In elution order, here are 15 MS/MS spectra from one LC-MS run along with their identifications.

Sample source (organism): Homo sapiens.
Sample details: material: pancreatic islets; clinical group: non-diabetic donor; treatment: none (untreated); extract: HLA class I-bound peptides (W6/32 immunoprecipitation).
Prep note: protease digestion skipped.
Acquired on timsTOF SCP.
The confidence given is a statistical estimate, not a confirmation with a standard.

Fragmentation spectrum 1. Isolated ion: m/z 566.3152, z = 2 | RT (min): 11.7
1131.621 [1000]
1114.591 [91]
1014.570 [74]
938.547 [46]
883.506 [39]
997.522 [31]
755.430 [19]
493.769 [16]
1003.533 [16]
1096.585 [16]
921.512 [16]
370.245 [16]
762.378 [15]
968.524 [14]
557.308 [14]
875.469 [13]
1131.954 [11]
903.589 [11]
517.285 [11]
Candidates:
* KQLKEQQMV (confidence 99%)
Bonds covered: 6 of 8
Ion assignments: b3 = 370.25; y8-NH3++ = 493.77; precursor-H2O++ = 557.31; b6 = 755.43; y6 = 762.38; y7 = 875.47; b7 = 883.51; b8-NH3 = 997.52; y8 = 1003.53; b8 = 1014.57; precursor = 1131.62

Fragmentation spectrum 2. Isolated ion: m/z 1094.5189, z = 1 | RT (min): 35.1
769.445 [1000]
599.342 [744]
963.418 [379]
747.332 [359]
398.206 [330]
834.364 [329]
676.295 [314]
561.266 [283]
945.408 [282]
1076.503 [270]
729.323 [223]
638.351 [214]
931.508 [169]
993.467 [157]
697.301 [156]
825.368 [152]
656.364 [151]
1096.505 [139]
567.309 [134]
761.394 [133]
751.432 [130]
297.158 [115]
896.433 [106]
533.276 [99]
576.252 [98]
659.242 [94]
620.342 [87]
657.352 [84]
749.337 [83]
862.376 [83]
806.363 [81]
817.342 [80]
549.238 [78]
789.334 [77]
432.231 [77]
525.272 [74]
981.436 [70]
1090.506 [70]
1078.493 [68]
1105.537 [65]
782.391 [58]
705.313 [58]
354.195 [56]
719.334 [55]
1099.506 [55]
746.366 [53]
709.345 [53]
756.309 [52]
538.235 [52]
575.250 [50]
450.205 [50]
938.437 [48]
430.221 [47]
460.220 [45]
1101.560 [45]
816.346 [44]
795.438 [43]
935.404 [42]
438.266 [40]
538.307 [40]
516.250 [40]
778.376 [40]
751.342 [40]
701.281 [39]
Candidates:
* TPAQYDASEL (confidence 99%)
Bonds covered: 8 of 9
Ion assignments: internal PAQ = 297.16; b4 = 398.21; internal PAQY = 460.22; a5 = 533.28; b5 = 561.27; internal PAQYD = 575.25; b6 = 676.30; y6 = 697.30; a7 = 719.33; b7-H2O = 729.32; b7 = 747.33; a8 = 806.36; b8-H2O = 816.35; b8-NH3 = 817.34; y7 = 825.37; b8 = 834.36; a9 = 935.40; b9-H2O = 945.41; b9 = 963.42; y9 = 993.47; precursor-H2O = 1076.50

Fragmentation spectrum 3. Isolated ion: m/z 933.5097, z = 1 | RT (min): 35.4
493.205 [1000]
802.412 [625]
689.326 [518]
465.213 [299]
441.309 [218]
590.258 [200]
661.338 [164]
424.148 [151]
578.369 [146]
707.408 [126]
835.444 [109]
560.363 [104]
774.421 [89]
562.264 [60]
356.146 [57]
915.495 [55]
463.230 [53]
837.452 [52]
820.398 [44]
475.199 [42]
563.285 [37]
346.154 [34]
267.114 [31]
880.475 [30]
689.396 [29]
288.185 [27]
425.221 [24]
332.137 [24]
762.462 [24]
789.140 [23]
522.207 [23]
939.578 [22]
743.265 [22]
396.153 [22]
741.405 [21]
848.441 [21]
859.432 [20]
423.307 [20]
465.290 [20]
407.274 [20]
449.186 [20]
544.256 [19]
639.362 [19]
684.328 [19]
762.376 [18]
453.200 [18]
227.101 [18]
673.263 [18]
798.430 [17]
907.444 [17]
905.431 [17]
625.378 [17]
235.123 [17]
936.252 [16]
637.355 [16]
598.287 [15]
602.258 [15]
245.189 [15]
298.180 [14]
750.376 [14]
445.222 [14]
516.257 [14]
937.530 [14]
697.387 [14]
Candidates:
* PEEHPVLL (confidence 99%)
Bonds covered: 6 of 7
Ion assignments: b2 = 227.10; internal HP = 235.12; y2 = 245.19; internal EH = 267.11; b3 = 356.15; internal EEH = 396.15; y4 = 441.31; internal EHPV = 463.23; a4 = 465.21; b4-H2O = 475.20; b4 = 493.21; a5 = 562.26; y5 = 578.37; b5 = 590.26; a6 = 661.34; b6 = 689.33; y6-H2O = 689.40; y6 = 707.41; a7 = 774.42; b7 = 802.41; precursor-H2O = 915.50

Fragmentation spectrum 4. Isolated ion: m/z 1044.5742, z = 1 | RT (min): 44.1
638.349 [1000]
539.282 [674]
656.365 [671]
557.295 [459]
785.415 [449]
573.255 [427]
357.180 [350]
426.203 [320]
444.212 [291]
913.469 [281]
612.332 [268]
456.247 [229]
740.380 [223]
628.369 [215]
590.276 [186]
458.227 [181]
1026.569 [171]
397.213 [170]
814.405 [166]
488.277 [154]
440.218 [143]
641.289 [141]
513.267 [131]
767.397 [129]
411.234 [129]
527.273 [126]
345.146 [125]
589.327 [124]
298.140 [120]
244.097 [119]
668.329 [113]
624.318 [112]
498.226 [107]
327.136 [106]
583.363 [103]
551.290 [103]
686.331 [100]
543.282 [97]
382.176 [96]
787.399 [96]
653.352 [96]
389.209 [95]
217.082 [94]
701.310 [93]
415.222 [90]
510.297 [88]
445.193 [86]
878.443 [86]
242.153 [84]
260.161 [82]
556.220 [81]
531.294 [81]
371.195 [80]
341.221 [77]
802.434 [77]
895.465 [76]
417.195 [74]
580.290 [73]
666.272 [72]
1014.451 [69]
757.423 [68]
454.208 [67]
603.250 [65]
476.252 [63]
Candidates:
* VLQDTVEQL (confidence 99%)
Bonds covered: 6 of 8
Organism: Homo sapiens
Ion assignments: internal DT = 217.08; y2-H2O = 242.15; internal QD = 244.10; y2 = 260.16; internal QDT-H2O = 327.14; b3 = 341.22; internal QDT = 345.15; internal LQD = 357.18; y3-H2O = 371.20; y3 = 389.21; internal QDTV = 444.21; internal DTVE = 445.19; b4 = 456.25; internal LQDT = 458.23; y4 = 488.28; b5-H2O = 539.28; b5 = 557.30; y5 = 589.33; a6 = 628.37; b6-H2O = 638.35; b6 = 656.37; y6-H2O = 686.33; a7 = 757.42; b7-H2O = 767.40; b7 = 785.42; y7-H2O = 814.41; b8-H2O = 895.47; b8 = 913.47; precursor-H2O = 1026.57

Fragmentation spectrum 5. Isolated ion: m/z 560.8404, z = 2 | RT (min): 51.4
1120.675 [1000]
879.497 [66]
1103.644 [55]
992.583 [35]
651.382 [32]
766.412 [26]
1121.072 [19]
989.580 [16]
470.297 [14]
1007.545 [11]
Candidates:
* KLLDIRSYL (confidence 90%)
Bonds covered: 5 of 8
Organism: Homo sapiens
Ion assignments: b4 = 470.30; y5 = 651.38; y6 = 766.41; y7 = 879.50; b8 = 989.58; y8 = 992.58; precursor = 1120.68

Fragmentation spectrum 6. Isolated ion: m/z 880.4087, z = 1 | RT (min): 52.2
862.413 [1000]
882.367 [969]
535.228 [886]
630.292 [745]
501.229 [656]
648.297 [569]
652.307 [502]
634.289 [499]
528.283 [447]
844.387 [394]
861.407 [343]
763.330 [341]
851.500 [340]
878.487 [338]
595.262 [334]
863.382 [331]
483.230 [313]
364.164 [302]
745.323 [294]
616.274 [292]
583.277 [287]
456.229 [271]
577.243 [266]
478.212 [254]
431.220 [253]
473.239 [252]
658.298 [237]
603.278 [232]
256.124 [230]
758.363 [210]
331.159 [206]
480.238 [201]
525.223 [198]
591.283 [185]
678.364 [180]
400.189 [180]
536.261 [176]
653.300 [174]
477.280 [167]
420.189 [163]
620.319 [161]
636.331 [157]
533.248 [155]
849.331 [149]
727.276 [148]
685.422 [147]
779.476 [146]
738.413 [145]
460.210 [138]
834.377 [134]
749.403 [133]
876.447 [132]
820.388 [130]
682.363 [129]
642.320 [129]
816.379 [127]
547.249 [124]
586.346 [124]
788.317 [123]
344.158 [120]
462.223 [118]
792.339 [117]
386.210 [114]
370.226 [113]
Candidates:
* DLGGGTFDV (confidence 99%)
Bonds covered: 6 of 8
Ion assignments: b5 = 400.19; a6 = 473.24; b6-H2O = 483.23; b6 = 501.23; y6-H2O = 577.24; y6 = 595.26; b7-H2O = 630.29; y7-H2O = 634.29; b7 = 648.30; y7 = 652.31; y7 13C = 653.30; b8-H2O = 745.32; b8 = 763.33; precursor-H2O = 862.41; precursor-NH3 = 863.38

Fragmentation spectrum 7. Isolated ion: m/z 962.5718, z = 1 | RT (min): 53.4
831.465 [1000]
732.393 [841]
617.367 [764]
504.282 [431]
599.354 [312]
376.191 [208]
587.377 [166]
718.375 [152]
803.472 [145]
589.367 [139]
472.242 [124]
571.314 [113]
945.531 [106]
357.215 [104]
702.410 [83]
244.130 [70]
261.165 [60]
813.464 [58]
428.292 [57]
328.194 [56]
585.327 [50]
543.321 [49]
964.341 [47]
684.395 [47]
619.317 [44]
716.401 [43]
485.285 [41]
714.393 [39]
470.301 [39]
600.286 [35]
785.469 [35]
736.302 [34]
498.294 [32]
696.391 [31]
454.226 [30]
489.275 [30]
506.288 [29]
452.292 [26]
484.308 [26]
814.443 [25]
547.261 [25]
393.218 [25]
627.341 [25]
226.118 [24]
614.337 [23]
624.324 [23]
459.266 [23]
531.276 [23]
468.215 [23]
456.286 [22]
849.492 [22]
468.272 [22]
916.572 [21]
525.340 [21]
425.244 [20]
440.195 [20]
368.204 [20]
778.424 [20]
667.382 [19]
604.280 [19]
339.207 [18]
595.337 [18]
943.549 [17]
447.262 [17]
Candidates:
* FLDKIDVI (confidence 99%)
Bonds covered: 6 of 7
Organism: Homo sapiens
Ion assignments: internal DK = 244.13; b2 = 261.17; internal LDK = 357.22; b3 = 376.19; internal KIDV = 456.29; internal LDKI = 470.30; internal DKID = 472.24; b4 = 504.28; y5 = 587.38; a5 = 589.37; b5-H2O = 599.35; b5 = 617.37; y6-H2O = 684.40; y6 = 702.41; b6-H2O = 714.39; b6 = 732.39; a7 = 803.47; b7-H2O = 813.46; b7-NH3 = 814.44; b7 = 831.47; precursor-NH3 = 945.53

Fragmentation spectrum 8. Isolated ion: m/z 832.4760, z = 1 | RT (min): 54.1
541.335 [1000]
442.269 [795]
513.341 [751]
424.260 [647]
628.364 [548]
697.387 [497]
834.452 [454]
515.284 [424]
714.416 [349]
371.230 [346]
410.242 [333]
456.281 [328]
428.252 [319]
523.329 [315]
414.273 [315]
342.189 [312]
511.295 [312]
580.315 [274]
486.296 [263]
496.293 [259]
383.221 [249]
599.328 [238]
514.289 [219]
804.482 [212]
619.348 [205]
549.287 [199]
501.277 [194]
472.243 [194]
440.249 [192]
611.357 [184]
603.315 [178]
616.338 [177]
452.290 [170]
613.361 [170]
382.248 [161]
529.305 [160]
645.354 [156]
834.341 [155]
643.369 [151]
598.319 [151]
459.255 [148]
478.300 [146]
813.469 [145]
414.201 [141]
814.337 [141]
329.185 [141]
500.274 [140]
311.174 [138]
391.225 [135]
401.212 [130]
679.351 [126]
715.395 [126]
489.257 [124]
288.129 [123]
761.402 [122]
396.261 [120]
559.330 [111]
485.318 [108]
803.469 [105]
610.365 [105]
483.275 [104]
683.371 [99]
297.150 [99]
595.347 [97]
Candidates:
* GLLSAVSSV (confidence 95%)
Bonds covered: 6 of 8
Organism: Homo sapiens
Ion assignments: b4 = 371.23; y4 = 391.23; a5 = 414.27; b5-H2O = 424.26; b5 = 442.27; a6 = 513.34; b6-H2O = 523.33; b6 = 541.34; y6 = 549.29; b7-H2O = 610.37; b7 = 628.36; b8-H2O = 697.39; b8 = 715.40

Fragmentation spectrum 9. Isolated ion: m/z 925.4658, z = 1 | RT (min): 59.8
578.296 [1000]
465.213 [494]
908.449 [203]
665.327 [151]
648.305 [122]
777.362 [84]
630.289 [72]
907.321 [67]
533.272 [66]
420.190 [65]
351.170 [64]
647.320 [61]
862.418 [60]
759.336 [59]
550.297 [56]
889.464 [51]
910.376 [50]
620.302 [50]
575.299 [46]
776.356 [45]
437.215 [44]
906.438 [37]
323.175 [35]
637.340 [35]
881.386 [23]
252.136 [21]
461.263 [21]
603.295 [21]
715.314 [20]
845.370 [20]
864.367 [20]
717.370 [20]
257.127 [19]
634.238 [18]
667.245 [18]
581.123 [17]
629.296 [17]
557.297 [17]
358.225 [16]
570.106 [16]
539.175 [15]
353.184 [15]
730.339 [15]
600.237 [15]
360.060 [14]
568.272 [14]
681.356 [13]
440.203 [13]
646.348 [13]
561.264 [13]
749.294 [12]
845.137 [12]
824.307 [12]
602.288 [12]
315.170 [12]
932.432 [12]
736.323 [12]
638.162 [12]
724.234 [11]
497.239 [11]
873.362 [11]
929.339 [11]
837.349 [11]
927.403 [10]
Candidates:
* (pyro)-QPAANLSEL (confidence 99%)
Bonds covered: 6 of 8
Organism: Homo sapiens
Ion assignments: a3 = 252.14; internal AAN = 257.13; internal NLS = 315.17; a4 = 323.18; b4 = 351.17; a5 = 437.22; y4 = 461.26; b5 = 465.21; a6 = 550.30; y5-H2O = 557.30; b6-NH3 = 561.26; y5 = 575.30; b6 = 578.30; a7 = 637.34; y6 = 646.35; b7-H2O = 647.32; b7-NH3 = 648.31; b7 = 665.33; y7 = 717.37; b8-H2O = 776.36; b8-NH3 = 777.36; precursor-NH3 = 908.45

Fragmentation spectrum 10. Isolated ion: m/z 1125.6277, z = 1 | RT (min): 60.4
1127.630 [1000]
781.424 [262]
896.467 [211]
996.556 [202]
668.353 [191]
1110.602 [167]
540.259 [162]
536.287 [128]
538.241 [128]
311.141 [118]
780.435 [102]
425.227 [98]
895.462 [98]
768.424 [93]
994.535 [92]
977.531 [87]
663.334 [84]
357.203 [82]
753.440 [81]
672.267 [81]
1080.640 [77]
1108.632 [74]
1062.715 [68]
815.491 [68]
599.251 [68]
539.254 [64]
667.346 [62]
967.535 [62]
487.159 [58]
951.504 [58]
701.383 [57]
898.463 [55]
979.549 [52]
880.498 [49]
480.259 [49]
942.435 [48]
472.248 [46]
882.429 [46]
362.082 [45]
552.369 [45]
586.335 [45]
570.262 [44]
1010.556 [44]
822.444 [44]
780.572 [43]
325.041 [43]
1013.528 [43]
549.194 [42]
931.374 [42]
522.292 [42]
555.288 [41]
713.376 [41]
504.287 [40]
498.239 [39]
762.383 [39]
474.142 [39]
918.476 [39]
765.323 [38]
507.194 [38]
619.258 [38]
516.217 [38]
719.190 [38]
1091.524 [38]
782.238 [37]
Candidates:
* YFLDKIDVI (confidence 90%)
Bonds covered: 6 of 8
Organism: Homo sapiens
Ion assignments: b2 = 311.14; b4 = 539.25; b5 = 667.35; b6 = 780.44; y7 = 815.49; b7 = 895.46; b8 = 994.54

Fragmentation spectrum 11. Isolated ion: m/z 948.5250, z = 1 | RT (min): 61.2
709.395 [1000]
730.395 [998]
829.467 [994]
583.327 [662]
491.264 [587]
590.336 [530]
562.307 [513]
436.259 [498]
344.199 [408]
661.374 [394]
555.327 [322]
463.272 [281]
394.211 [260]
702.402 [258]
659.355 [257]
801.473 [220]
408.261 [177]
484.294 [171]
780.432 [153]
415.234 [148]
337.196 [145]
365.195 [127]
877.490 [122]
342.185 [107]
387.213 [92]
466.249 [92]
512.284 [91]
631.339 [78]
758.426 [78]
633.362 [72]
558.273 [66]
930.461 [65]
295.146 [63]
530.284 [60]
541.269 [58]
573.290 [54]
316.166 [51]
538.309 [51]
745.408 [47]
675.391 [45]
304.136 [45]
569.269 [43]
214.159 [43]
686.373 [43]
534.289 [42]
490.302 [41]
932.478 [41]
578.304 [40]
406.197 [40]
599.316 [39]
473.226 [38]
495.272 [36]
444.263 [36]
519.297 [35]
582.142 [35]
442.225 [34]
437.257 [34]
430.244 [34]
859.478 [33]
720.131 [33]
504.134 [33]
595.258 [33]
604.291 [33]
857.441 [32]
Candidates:
* APAPVFFVT (confidence 85%)
Bonds covered: 7 of 8
Ion assignments: internal FF = 295.15; internal PVF = 344.20; internal VFF = 394.21; a5 = 408.26; internal APVF = 415.23; b5 = 436.26; b5 13C = 437.26; internal PVFF = 491.26; y4-H2O = 495.27; internal PAPVF = 512.28; a6 = 555.33; b6 = 583.33; internal PVFFV = 590.34; internal PAPVFF = 659.36; a7 = 702.40; y6 = 709.40; b7 = 730.40; y7 = 780.43; a8 = 801.47; b8 = 829.47; y8-H2O = 859.48; y8 = 877.49

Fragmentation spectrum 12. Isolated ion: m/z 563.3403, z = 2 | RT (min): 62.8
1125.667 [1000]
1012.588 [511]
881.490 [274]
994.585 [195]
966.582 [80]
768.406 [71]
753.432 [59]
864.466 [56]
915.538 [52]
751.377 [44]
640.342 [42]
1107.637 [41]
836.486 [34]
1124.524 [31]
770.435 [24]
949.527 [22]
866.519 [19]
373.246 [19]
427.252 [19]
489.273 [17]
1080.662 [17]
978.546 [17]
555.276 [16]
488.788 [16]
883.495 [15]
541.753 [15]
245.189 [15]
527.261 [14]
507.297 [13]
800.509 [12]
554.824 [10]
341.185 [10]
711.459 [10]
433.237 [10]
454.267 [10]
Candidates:
* IPDKWIQLL (confidence 95%)
Bonds covered: 8 of 8
Organism: Homo sapiens
Ion assignments: y2 = 245.19; internal PDK = 341.19; y3 = 373.25; b4 = 454.27; b8-H2O++ = 488.79; b8-NH3++ = 489.27; internal PDKW = 527.26; precursor-NH3++ = 554.82; b5 = 640.34; b6 = 753.43; internal PDKWIQ = 768.41; y6 = 800.51; b7-NH3 = 864.47; b7 = 881.49; y7 = 915.54; a8 = 966.58; b8 = 994.59; y8 = 1012.59; precursor = 1125.67

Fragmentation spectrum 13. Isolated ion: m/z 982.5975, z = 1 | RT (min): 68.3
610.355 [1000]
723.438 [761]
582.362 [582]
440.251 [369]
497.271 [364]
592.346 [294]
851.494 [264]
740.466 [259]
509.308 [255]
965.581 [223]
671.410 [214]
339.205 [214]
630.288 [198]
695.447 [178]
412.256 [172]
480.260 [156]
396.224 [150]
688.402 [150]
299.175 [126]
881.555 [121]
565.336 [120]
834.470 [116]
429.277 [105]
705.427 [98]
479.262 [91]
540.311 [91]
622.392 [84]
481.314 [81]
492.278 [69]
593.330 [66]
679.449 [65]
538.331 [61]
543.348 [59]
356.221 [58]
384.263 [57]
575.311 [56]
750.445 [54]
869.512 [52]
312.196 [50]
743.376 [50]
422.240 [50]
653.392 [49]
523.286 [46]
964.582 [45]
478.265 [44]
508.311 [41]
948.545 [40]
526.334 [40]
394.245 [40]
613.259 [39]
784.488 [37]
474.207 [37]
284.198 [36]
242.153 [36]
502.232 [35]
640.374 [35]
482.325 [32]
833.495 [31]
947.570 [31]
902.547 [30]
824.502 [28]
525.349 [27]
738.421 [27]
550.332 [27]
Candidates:
* TPLQGILQL (confidence 99%)
Bonds covered: 8 of 8
Organism: Homo sapiens
Ion assignments: y2-H2O = 242.15; a3 = 284.20; internal LQG = 299.18; b3 = 312.20; internal PLQ = 339.21; internal PLQG = 396.22; a4 = 412.26; b4-H2O = 422.24; b4 = 440.25; b5-H2O = 479.26; b5 = 497.27; internal PLQGI = 509.31; y5-NH3 = 526.33; y5 = 543.35; a6 = 582.36; b6-H2O = 592.35; b6-NH3 = 593.33; b6 = 610.36; internal PLQGIL = 622.39; y6 = 671.41; a7 = 695.45; b7-H2O = 705.43; b7 = 723.44; y7 = 784.49; b8-H2O = 833.50; b8-NH3 = 834.47; b8 = 851.49; y8 = 881.56; precursor-H2O = 964.58; precursor-NH3 = 965.58

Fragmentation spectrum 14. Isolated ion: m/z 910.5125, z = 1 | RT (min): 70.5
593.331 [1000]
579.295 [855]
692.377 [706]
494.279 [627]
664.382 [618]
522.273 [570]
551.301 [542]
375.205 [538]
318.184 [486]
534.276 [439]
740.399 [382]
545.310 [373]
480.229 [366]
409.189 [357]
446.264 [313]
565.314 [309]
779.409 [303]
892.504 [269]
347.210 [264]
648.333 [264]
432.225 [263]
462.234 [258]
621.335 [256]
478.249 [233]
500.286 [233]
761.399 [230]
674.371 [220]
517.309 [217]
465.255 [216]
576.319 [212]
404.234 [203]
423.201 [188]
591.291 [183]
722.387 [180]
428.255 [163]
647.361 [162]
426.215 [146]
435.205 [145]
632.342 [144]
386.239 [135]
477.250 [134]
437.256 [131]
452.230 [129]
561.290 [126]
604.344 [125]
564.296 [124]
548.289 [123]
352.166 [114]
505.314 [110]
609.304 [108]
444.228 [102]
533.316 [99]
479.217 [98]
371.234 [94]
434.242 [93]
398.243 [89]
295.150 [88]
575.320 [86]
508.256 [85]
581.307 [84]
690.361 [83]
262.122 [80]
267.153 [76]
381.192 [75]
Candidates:
* AVFFGGLSI (confidence 99%)
Bonds covered: 7 of 8
Organism: Homo sapiens
Ion assignments: internal FGG = 262.12; b3 = 318.18; internal FFG = 352.17; y4-H2O = 371.23; internal FGGL = 375.21; internal FFGG = 409.19; y5-H2O = 428.26; a4 = 437.26; y5 = 446.26; b4 = 465.26; a5 = 494.28; b5 = 522.27; a6 = 551.30; b6-H2O = 561.29; y6-H2O = 575.32; b6 = 579.30; y6 = 593.33; a7 = 664.38; b7-H2O = 674.37; b7 = 692.38; y7-H2O = 722.39; y7 = 740.40; b8-H2O = 761.40; b8 = 779.41; precursor-H2O = 892.50

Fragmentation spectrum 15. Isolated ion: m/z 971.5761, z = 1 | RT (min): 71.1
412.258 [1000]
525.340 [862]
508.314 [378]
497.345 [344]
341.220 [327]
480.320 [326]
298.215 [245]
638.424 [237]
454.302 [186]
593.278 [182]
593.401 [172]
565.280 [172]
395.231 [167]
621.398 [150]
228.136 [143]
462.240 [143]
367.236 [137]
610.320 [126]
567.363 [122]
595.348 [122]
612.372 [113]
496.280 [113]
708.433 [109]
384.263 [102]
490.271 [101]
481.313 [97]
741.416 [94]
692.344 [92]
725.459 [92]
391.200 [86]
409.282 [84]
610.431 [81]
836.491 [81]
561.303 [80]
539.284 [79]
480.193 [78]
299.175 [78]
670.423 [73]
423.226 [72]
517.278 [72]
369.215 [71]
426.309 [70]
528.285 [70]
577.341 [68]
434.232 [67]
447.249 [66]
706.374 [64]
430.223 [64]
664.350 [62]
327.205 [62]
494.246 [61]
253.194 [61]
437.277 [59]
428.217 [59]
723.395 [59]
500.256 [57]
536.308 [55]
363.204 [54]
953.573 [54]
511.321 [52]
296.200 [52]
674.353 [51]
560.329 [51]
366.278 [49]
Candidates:
* ALLNILSEV (confidence 90%)
* LLANLSIID (confidence 5%)
More than one peptide fits the precursor and some of the fragments.
Bonds covered: 5 of 8
Organism: Homo sapiens
Ion assignments under the best match: internal LN = 228.14; b3 = 298.22; internal LLN = 341.22; a4 = 384.26; b4-NH3 = 395.23; b4 = 412.26; y4 = 447.25; internal LLNI = 454.30; a5 = 497.35; b5-NH3 = 508.31; b5 = 525.34; y5 = 560.33; a6 = 610.43; b6-NH3 = 621.40; b6 = 638.42; b7-NH3 = 708.43; b7 = 725.46; b8-H2O = 836.49; precursor-H2O = 953.57